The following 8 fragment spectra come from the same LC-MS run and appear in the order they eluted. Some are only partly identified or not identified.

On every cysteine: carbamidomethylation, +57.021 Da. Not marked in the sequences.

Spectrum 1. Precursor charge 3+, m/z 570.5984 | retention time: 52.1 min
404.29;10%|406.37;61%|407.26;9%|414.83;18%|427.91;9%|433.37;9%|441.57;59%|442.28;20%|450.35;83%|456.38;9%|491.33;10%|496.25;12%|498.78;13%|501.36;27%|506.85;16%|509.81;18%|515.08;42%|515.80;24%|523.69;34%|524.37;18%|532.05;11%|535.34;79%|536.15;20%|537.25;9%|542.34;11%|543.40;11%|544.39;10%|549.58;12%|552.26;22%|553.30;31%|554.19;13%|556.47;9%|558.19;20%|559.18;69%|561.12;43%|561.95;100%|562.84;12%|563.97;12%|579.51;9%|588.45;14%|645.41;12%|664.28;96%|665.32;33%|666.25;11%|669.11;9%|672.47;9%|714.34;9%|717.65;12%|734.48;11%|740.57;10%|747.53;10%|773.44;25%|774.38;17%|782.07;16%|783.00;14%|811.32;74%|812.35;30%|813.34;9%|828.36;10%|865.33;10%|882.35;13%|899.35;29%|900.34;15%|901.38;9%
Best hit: KLNGEN[Deamidated]GNAFEMQEK 0.60 / KLN[Deamidated]GENGNAFEMQEK 0.35
Assigned peaks under the best match: 404.29 is y3, 414.83 is b8^2+, 441.57 is y7^2+, 450.35 is b9^2+, 498.78 is y8^2+, 523.69 is b10^2+, 535.34 is y4, 536.15 is y4 M+1, 542.34 is b5, 588.45 is b11^2+, 664.28 is y5, 665.32 is y5 M+1, 714.34 is b7, 811.32 is y6, 812.35 is y6 M+1, 828.36 is b8, 882.35 is y7, 899.35 is b9, 900.34 is b9 M+1

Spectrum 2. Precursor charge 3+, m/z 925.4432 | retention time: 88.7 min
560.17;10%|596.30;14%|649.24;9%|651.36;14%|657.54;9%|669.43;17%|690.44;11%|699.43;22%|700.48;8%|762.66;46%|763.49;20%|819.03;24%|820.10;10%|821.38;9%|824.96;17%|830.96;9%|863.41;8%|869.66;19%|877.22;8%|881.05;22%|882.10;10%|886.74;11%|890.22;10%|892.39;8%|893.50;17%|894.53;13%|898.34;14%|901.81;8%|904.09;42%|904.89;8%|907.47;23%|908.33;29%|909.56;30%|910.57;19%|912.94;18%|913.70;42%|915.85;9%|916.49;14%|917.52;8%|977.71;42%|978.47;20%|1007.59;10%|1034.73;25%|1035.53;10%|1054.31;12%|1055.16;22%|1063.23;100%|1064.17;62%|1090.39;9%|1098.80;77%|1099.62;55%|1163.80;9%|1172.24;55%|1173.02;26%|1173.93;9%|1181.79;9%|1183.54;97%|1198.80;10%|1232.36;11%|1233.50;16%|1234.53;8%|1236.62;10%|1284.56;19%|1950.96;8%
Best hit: N[Deamidated]GEEM[Oxidation]AGNTDTLPIDTSTPIPETKPK isolated at M+1 0.90
Modified residues: deamidation on N1 and oxidation on M5
Monoisotopic mass: 2772.3011 Da
Assigned peaks: 560.17 is b5-H2O, 649.24 is b6, 657.54 is y12^2+, 699.43 is y6, 700.48 is y6 M+1, 762.66 is y14^2+, 819.03 is y15^2+, 824.96 is y23^3+, 869.66 is y16^2+, 892.39 is y8-NH3, 909.56 is y8, 910.57 is y8 M+1, 977.71 is y18^2+, 1034.73 is y19^2+, 1063.23 is y20^2+, 1098.80 is y21^2+, 1172.24 is y22^2+, 1198.80 is y11, 1232.36 is b12-H2O, 1233.50 is b12-NH3, 1234.53 is b12-NH3 M+1, 1236.62 is y23^2+

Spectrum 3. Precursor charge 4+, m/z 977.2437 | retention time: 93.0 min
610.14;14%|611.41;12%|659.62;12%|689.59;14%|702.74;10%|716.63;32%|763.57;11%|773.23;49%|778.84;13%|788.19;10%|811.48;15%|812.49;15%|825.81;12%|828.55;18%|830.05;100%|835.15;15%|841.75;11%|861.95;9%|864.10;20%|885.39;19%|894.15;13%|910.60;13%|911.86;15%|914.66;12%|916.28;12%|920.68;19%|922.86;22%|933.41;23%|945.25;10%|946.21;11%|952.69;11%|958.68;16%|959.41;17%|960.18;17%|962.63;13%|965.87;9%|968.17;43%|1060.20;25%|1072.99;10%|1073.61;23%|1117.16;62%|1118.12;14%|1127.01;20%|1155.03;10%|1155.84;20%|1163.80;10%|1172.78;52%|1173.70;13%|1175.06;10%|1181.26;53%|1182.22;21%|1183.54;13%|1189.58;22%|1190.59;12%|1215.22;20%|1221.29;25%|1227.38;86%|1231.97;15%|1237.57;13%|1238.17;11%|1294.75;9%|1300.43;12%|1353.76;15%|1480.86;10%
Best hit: ILLTSPHSQIQVNIQNCDGETPLHSAAQYGSTPTVK isolated at M+1 0.90
Modified residues: only the fixed ones
Monoisotopic mass: 3903.9425 Da
Assigned peaks: 610.14 is b11^2+, 659.62 is b12^2+, 716.63 is b13^2+, 773.23 is b14^2+, 894.15 is b16^2+ or y17^2+, 1060.20 is y20^2+ or b19^2+, 1073.61 is b10-NH3, 1117.16 is y21^2+, 1155.84 is y32^3+, 1175.06 is b21^2+, 1181.26 is y22^2+, 1227.38 is y34^3+, 1237.57 is y23^2+, 1294.75 is y24^2+

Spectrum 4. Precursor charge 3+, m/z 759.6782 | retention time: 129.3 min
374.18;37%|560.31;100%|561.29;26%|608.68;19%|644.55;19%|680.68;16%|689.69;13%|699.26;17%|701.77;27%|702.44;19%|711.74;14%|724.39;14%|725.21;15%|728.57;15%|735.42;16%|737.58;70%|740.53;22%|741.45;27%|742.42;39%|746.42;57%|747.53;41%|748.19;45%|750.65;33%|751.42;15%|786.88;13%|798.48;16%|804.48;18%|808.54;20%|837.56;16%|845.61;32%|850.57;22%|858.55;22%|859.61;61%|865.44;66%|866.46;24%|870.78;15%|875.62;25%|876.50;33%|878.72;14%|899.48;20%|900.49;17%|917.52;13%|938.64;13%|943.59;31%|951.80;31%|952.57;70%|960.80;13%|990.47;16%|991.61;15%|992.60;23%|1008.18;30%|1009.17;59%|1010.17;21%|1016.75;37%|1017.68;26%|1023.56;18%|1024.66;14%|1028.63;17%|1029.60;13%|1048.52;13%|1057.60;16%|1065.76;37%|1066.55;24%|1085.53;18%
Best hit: YGDILHVTN[Deamidated]ASDDEWWQAR 0.95
Modified residues: deamidation on N9
Monoisotopic mass: 2276.0134 Da
Assigned peaks: 374.18 is y3, 560.31 is y4, 561.29 is y4 M+1, 644.55 is b12^2+, 689.69 is y11^2+, 699.26 is b6, 701.77 is b13^2+, 740.53 is y12^2+, 746.42 is y5, 798.48 is b7, 858.55 is y14^2+, 859.61 is b15^2+, 875.62 is y6, 899.48 is b8, 943.59 is b16-H2O^2+, 952.57 is b16^2+, 990.47 is y7, 1016.75 is b17^2+, 1057.60 is y18^2+, 1085.53 is b10

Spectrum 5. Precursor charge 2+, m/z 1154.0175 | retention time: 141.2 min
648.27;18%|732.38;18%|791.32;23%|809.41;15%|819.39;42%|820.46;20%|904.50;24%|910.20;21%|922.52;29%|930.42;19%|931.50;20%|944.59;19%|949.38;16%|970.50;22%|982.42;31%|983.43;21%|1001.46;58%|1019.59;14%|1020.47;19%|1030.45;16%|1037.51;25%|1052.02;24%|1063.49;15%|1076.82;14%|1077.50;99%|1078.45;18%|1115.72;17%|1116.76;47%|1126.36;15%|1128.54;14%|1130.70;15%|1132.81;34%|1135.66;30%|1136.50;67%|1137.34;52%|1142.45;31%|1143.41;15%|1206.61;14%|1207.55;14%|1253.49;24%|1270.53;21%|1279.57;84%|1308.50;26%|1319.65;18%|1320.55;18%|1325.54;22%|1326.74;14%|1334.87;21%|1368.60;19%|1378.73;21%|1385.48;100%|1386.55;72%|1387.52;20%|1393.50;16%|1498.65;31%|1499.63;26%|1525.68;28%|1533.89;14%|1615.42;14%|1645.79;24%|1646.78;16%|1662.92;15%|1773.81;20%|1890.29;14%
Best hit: GFTLDQFIN[Deamidated]QCYGNTEDVGK 0.99
Modified residues: deamidation on N9
Monoisotopic mass: 2306.0161 Da
Assigned peaks: 648.27 is y6, 791.32 is b7-H2O, 809.41 is b7, 819.39 is y8, 820.46 is y8 M+1, 904.50 is b8-H2O, 922.52 is b8, 982.42 is y9, 983.43 is y9 M+1, 1001.46 is y17^2+, 1020.47 is b9-NH3, 1037.51 is b9, 1052.02 is y18^2+, 1142.45 is y10, 1143.41 is y10 M+1, 1253.49 is y11-NH3, 1270.53 is y11, 1308.50 is b11-NH3, 1325.54 is b11, 1326.74 is b11 M+1, 1385.48 is y12, 1386.55 is y12 M+1, 1498.65 is y13, 1499.63 is y13 M+1, 1645.79 is y14, 1646.78 is y14 M+1, 1773.81 is y15

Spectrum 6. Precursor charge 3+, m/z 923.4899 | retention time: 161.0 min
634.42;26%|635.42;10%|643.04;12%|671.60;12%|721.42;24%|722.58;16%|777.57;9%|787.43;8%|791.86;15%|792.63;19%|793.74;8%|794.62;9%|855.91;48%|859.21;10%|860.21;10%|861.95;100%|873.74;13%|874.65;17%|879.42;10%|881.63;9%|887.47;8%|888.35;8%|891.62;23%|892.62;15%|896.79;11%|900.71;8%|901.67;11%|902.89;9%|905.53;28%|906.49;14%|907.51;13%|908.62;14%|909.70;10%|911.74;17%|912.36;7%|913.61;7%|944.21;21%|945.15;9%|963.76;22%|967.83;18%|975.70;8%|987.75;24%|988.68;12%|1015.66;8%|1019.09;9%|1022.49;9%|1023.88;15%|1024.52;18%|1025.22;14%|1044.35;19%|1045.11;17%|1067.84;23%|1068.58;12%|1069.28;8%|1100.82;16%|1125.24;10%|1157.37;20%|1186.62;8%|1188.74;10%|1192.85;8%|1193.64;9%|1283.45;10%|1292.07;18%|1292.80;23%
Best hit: ANPTALLLSAVMMLRYMGLSPYAQR isolated at M+1 0.98
Modified residues: none
Monoisotopic mass: 2766.4383 Da
Assigned peaks: 634.42 is y5, 635.42 is y5 M+1, 721.42 is y6, 777.57 is b8-NH3, 794.62 is b8, 855.91 is y23-H2O^3+ or y23-NH3^3+, 859.21 is y14^2+, 861.95 is y23^3+, 873.74 is b16^2+, 881.63 is b9, 891.62 is y8, 892.62 is y8 M+1, 908.62 is y15^2+, 944.21 is y16^2+, 967.83 is b18^2+, 987.75 is y17^2+, 1022.49 is y9, 1044.35 is y18^2+, 1067.84 is b20^2+, 1100.82 is y19^2+, 1157.37 is y20^2+, 1192.85 is y21^2+, 1292.07 is y23^2+

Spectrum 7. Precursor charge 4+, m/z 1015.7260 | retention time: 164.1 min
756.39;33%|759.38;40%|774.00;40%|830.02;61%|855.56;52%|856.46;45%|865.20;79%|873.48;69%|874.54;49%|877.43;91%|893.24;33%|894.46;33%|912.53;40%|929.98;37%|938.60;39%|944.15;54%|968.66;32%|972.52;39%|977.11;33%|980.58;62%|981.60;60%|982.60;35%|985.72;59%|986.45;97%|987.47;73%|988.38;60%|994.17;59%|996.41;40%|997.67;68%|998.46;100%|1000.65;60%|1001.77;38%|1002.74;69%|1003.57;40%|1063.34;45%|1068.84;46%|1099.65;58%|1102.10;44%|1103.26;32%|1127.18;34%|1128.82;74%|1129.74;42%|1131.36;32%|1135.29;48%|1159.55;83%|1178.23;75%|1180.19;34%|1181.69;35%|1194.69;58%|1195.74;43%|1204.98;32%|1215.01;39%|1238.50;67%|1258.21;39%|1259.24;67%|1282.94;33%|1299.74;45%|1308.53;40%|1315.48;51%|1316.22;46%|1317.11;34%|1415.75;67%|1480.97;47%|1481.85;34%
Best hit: PEPEHM[Oxidation]EEGEVETFAFQ[Deamidated]AEIAQLMSLIINTFYSNK 0.30 / PEPEHM[Oxidation]EEGEVETFAFQAEIAQ[Deamidated]LMSLIINTFYSNK 0.10
Assigned peaks under the best match: 759.38 is y6, 873.48 is y7, 874.54 is y7 M+1, 986.45 is y8, 987.47 is y8 M+1, 1099.65 is y9, 1159.55 is b20^2+, 1259.24 is b22^2+, 1299.74 is y11

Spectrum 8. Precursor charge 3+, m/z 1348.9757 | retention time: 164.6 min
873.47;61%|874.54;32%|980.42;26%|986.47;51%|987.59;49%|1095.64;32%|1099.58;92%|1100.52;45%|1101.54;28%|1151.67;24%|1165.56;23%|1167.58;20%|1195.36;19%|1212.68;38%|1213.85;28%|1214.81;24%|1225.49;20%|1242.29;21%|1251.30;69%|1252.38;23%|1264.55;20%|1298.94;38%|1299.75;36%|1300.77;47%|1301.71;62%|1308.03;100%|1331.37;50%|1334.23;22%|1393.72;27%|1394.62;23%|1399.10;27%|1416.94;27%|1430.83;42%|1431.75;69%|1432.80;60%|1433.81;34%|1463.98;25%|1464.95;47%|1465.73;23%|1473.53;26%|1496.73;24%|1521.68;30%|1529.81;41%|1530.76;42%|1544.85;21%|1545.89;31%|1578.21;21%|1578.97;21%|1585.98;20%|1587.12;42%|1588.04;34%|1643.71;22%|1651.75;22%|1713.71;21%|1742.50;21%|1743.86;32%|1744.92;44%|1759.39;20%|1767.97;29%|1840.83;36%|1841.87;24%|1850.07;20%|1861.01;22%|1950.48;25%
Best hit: PEPEHMEEGEVETFAFQAEIAQLMSLIINTFYSNK isolated at M+2 0.40 / PEPEHMEEGEVETFAFQ[Deamidated]AEIAQLMSLIINTFYSNK isolated at M+1 0.20 / PEPEHMEEGEVETFAFQAEIAQ[Deamidated]LMSLIINTFYSNK isolated at M+1 0.20
Assigned peaks under the best match: 873.47 is y7, 874.54 is y7 M+1, 986.47 is y8, 1099.58 is y9, 1100.52 is y9 M+1, 1165.56 is b10, 1212.68 is y10, 1213.85 is y10 M+1, 1264.55 is b11, 1299.75 is y11, 1393.72 is b12, 1394.62 is b12 M+1, 1430.83 is y12, 1585.98 is b28^2+

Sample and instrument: The sample was prepared from Magallana gigas. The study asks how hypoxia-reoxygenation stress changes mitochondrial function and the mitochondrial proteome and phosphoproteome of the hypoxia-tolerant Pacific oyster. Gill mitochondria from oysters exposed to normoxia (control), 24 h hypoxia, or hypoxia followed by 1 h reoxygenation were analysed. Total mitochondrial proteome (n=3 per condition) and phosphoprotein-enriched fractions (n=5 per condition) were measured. Sample conditions: material: gill mitochondria; extract: phosphoprotein-enriched mitochondrial proteins. The protease here was trypsin. Fragmentation technique: CID. The fragment scans are low resolution (about ±0.5 m/z).